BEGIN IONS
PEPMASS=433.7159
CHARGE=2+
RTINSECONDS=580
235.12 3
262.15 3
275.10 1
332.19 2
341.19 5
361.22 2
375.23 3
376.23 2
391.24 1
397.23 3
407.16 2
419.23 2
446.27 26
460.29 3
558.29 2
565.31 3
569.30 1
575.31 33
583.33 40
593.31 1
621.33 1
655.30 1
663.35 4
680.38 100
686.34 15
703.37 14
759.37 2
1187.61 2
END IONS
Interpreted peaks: y2 262.15; y3 361.22; y4 460.29; y5 575.31; y6 703.37; b3 407.16; y6-17 686.34; b2-17 275.10
Leading candidate: YQDVVSR
Conf.: very high
Modified residues: none | Chemical formula: C37H59N11O13 | Calculated monoisotopic mass: 865.4294 Da | Intensity explained: 26% | Bond coverage: 5 of 6 | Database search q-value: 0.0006 | Source protein: 60S ribosomal protein L13a (PDIGIT_LOCUS6238, A0A9W4XQ08) | Location: 203-209 | Taxon: Periconia digitata

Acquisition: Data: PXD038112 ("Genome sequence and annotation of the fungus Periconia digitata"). The sample was taken from Periconia digitata. Sample details: strain: Y3 (CNCM I-4278); material: mycelium. Digested with trypsin. The instrument was timsTOF Pro.